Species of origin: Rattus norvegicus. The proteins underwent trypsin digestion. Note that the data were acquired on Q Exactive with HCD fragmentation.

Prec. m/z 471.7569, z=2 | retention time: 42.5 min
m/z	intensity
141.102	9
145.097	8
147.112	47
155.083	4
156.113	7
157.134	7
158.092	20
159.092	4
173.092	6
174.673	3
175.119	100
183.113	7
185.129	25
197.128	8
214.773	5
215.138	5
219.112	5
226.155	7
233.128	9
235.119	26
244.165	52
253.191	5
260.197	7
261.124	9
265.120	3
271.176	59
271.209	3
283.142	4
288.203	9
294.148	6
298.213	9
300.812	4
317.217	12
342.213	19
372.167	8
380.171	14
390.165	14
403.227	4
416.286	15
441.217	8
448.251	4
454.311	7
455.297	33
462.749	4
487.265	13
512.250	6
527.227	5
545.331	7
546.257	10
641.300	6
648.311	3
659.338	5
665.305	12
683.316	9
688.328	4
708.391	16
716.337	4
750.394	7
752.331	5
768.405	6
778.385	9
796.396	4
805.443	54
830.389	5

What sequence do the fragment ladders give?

From precursor m/z 471.7569 and charge 2+, the neutral mass comes to 941.499 Da.

y series (read from the C-terminus; start 19.018, water plus a proton):
y1 147.112: +128.094 = K
y2 260.197: +113.085 = L/I
y3 317.217: +57.020 = G
y4 416.286: +99.069 = V
y5 545.331: +129.045 = E
y6 708.391: +163.060 = Y
y7 805.443: +97.052 = P
The last y ion falls 137.06 short of MH+, which corresponds to H

b ladder (N-terminus first), start = proton (1.007):
b2 235.119: +234.112 = a gap that may be A + Y, or F + S, or H + P (this step gives no order)
b4 527.227: +292.108 = a gap that may be E + Y (this step gives no order)
b(n) 683.316: +156.089 = a gap that may be R, or G + V (this step gives no order)
b(n) 796.396: +113.080 = L/I
Gap from the last b ion to MH+ - H2O: 128.10 = K

For the matched peptide, HPYEVGIK, the calculated mass is 941.497 Da. Telling L from I takes more than these masses.

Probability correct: 0.99
Peak assignments:
147.112	y_1
235.119	b_2
260.197	y_2
317.217	y_3
380.171	b_3-18
390.165	internal-PYE
403.227	y_7^2+
416.286	y_4
462.749	precursor-18^2+
527.227	b_4
545.331	y_5
546.257	internal-PYEVG
659.338	internal-PYEVGI
665.305	b_6-18
683.316	b_6
708.391	y_6
768.405	a_7
778.385	b_7-18
796.396	b_7
805.443	y_7